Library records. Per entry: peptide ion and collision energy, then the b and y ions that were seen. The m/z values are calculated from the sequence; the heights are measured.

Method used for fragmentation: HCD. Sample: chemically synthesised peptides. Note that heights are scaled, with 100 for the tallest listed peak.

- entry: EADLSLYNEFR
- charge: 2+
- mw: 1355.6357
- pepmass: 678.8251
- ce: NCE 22
peak 175.119 7 = y1
peak 201.087 10 = b2
peak 316.114 35 = b3
peak 322.187 14 = y2
peak 429.198 15 = b4
peak 451.230 9 = y3
peak 464.730 3 = y7 2+
peak 516.230 13 = b5
peak 521.272 4 = y8 2+
peak 565.273 39 = y4
peak 578.785 3 = y9 2+
peak 629.314 8 = b6
peak 728.336 88 = y5
peak 792.377 5 = b7
peak 841.420 56 = y6
peak 928.452 100 = y7
peak 1035.463 2 = b9
peak 1041.536 14 = y8
peak 1156.563 18 = y9
END

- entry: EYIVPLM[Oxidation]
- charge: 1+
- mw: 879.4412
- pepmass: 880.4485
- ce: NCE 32
peak 166.053 26 = y1
peak 279.137 22 = y2
peak 293.113 38 = b2
peak 376.190 100 = y3
peak 406.197 14 = b3
peak 475.258 9 = y4
peak 602.318 3 = b5
END

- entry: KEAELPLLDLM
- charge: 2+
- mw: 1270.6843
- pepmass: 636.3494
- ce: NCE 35
peak 150.058 75 = y1
peak 258.145 7 = b2
peak 263.142 69 = y2
peak 329.182 5 = b3
peak 334.684 25 = b6 2+
peak 378.169 5 = y3
peak 391.226 5 = b7 2+
peak 447.768 5 = b8 2+
peak 458.225 15 = b4
peak 491.253 5 = y4
peak 505.282 9 = b9 2+
peak 571.309 100 = b5
peak 604.337 1 = y5
peak 668.361 7 = b6
peak 701.390 18 = y6
peak 781.445 60 = b7
peak 814.474 2 = y7
peak 894.529 22 = b8
peak 1009.556 94 = b9
peak 1122.641 9 = b10
END

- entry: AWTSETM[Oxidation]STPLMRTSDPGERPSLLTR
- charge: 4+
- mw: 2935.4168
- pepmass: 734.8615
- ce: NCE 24
peak 175.119 1 = y1
peak 258.124 22 = b2
peak 359.171 5 = b3
peak 563.322 100 = y10 2+
peak 642.679 3 = y17 3+
peak 676.362 1 = y18 3+
peak 705.372 5 = y19 3+
peak 714.876 2 = y13 2+
peak 754.384 5 = y20 3+
peak 788.067 12 = y21 3+
peak 831.081 7 = y22 3+
peak 860.091 19 = y23 3+
peak 887.760 3 = b24 3+
peak 893.774 42 = y24 3+
peak 906.401 2 = b16 2+
END

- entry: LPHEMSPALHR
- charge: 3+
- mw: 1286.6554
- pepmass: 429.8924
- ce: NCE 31
peak 156.593 14 = y2 2+
peak 175.119 46 = y1
peak 211.144 5 = b2
peak 213.135 15 = y3 2+
peak 297.180 50 = y5 2+
peak 312.178 64 = y2
peak 340.696 8 = y6 2+
peak 396.689 4 = b7 2+
peak 406.216 4 = y7 2+
peak 425.262 100 = y3
peak 470.737 4 = y8 2+
peak 477.246 12 = b4
peak 496.299 67 = y4
peak 539.267 39 = y9 2+
peak 587.793 19 = y10 2+
peak 593.352 67 = y5
peak 680.384 17 = y6
peak 695.318 20 = b6
peak 811.424 22 = y7
peak 863.408 7 = b8
peak 940.467 28 = y8
END

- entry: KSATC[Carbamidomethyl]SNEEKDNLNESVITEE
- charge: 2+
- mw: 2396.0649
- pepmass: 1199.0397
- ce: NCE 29
peak 216.134 4 = b2
peak 277.103 12 = y2
peak 287.171 6 = b3
peak 378.151 24 = y3
peak 388.219 7 = b4
peak 491.235 19 = y4
peak 548.250 11 = b5
peak 635.282 7 = b6
peak 677.335 4 = y6
peak 682.791 4 = b12 2+
peak 739.333 11 = b13 2+
peak 749.325 9 = b7
peak 796.354 11 = b14 2+
peak 860.876 24 = b15 2+
peak 878.367 27 = b8
peak 904.392 43 = b16 2+
peak 920.421 5 = y8
peak 953.926 94 = b17 2+
peak 1007.410 25 = b9
peak 1010.468 100 = b18 2+
peak 1060.992 26 = b19 2+
peak 1125.513 38 = b20 2+
peak 1135.505 16 = b10
peak 1250.532 11 = b11
peak 1477.659 5 = b13
END

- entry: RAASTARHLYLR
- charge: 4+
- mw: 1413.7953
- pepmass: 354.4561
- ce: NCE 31
peak 175.119 63 = y1
peak 228.146 43 = b2
peak 282.679 4 = y4 2+
peak 284.491 7 = b8 3+
peak 288.203 60 = y2
peak 299.183 49 = b3
peak 343.870 5 = y8 3+
peak 351.208 11 = y5 2+
peak 357.704 82 = b7 2+
peak 372.881 3 = y9 3+
peak 386.215 21 = b4
peak 426.233 61 = b8 2+
peak 429.259 9 = y6 2+
peak 451.266 100 = y3
peak 464.777 57 = y7 2+
peak 482.775 13 = b9 2+
peak 487.262 8 = b5
peak 515.301 49 = y8 2+
peak 558.299 8 = b6
peak 558.817 24 = y9 2+
peak 564.350 26 = y4
peak 594.336 4 = y10 2+
peak 629.854 4 = y11 2+
peak 701.409 12 = y5
peak 714.401 13 = b7
END

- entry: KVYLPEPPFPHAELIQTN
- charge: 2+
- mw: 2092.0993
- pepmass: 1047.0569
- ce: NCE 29
peak 133.061 9 = y1
peak 228.171 10 = b2
peak 234.108 13 = y2
peak 362.167 18 = y3
peak 391.234 17 = b3
peak 475.251 7 = y4
peak 504.318 100 = b4
peak 588.335 4 = y5
peak 601.371 7 = b5
peak 653.353 6 = b11 2+
peak 682.354 5 = y12 2+
peak 688.872 7 = b12 2+
peak 717.378 3 = y6
peak 730.413 61 = b6
peak 753.393 43 = b13 2+
peak 788.415 3 = y7
peak 795.402 14 = y14 2+
peak 809.935 62 = b14 2+
peak 827.466 3 = b7
peak 851.944 4 = y15 2+
peak 866.477 52 = b15 2+
peak 925.474 4 = y8
peak 930.506 62 = b16 2+
peak 981.030 31 = b17 2+
peak 1022.527 23 = y9
peak 1071.587 21 = b9
peak 1266.648 5 = y11
peak 1305.699 6 = b11
peak 1363.700 52 = y12
peak 1376.736 4 = b12
peak 1505.779 4 = b13
peak 1589.796 14 = y14
END

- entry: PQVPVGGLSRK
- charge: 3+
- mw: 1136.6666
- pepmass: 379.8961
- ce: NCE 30
peak 147.113 5 = y1
peak 195.627 2 = y3 2+
peak 226.119 33 = b2
peak 252.169 7 = y4 2+
peak 280.679 11 = y5 2+
peak 303.214 2 = y2
peak 309.190 12 = y6 2+
peak 325.187 70 = b3
peak 358.724 2 = y7 2+
peak 390.246 31 = y3
peak 407.251 22 = y8 2+
peak 422.240 44 = b4
peak 456.785 4 = y9 2+
peak 503.330 10 = y4
peak 521.308 2 = b5
peak 560.352 19 = y5
peak 578.330 2 = b6
peak 617.373 100 = y6
peak 635.351 4 = b7
peak 716.441 12 = y7
peak 813.494 14 = y8
END

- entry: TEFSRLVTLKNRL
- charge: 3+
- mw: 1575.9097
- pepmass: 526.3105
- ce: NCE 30
peak 231.098 20 = b2
peak 265.674 3 = y4 2+
peak 322.216 3 = y5 2+
peak 367.695 3 = b6 2+
peak 372.740 7 = y6 2+
peak 402.246 7 = y3
peak 417.229 2 = b7 2+
peak 467.753 2 = b8 2+
peak 530.341 14 = y4
peak 600.383 12 = y10 2+
peak 621.299 3 = b5
peak 643.425 8 = y5
peak 673.917 100 = y11 2+
peak 734.383 6 = b6
peak 738.438 17 = y12 2+
peak 744.473 15 = y6
peak 833.452 5 = b7
peak 843.541 1 = y7
peak 934.499 4 = b8
peak 1047.583 2 = b9
END

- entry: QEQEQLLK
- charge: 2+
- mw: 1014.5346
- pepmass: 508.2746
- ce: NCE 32
peak 147.113 100 = y1
peak 258.108 51 = b2
peak 260.197 71 = y2
peak 373.281 35 = y3
peak 386.167 16 = b3
peak 501.340 31 = y4
peak 630.382 59 = y5
peak 758.441 57 = y6
peak 887.483 29 = y7
END

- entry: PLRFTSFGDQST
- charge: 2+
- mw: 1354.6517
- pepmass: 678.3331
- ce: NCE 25
peak 120.066 29 = y1
peak 207.098 36 = y2
peak 211.144 6 = b2
peak 335.156 14 = y3
peak 367.245 14 = b3
peak 425.235 2 = b7 2+
peak 450.183 4 = y4
peak 453.745 2 = b8 2+
peak 507.205 8 = y5
peak 511.259 48 = b9 2+
peak 514.314 6 = b4
peak 575.288 100 = b10 2+
peak 615.361 25 = b5
peak 618.804 92 = b11 2+
peak 629.807 2 = y11 2+
peak 654.273 8 = y6
peak 702.393 20 = b6
peak 741.305 8 = y7
peak 842.353 2 = y8
peak 849.462 38 = b7
peak 906.483 20 = b8
peak 989.421 4 = y9
peak 1021.510 51 = b9
peak 1145.522 6 = y10
peak 1149.569 44 = b10
peak 1236.601 10 = b11
peak 1258.606 3 = y11
END

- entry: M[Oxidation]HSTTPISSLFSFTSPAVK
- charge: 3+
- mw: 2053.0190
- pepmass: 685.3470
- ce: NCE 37
peak 147.113 14 = y1
peak 246.181 21 = y2
peak 285.102 28 = b2
peak 287.618 2 = b5 2+
peak 317.218 6 = y3
peak 336.145 43 = b6 2+
peak 372.134 12 = b3
peak 392.687 13 = b7 2+
peak 414.271 100 = y4
peak 436.203 5 = b8 2+
peak 473.181 7 = b4
peak 479.719 2 = b9 2+
peak 501.303 30 = y5
peak 536.261 1 = b10 2+
peak 574.229 82 = b5
peak 602.351 34 = y6
peak 671.282 4 = b6
peak 749.419 32 = y7
peak 784.366 20 = b7
peak 836.451 56 = y8
peak 871.398 5 = b8
peak 958.430 15 = b9
peak 983.520 41 = y9
peak 1071.514 5 = b10
peak 1096.604 3 = y10
peak 1183.636 2 = y11
peak 1270.668 4 = y12
END

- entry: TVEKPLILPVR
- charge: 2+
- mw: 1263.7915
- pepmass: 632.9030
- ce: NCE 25
peak 175.119 3 = y1
peak 201.123 16 = b2
peak 330.166 16 = b3
peak 371.240 6 = y3
peak 404.276 4 = y7 2+
peak 458.261 6 = b4
peak 468.324 16 = y8 2+
peak 484.324 6 = y4
peak 532.845 19 = y9 2+
peak 582.379 3 = y10 2+
peak 597.408 4 = y5
peak 668.398 1 = b6
peak 710.492 3 = y6
peak 781.482 3 = b7
peak 807.545 100 = y7
peak 894.566 3 = b8
peak 935.640 5 = y8
peak 1064.683 11 = y9
peak 1090.687 1 = b10
END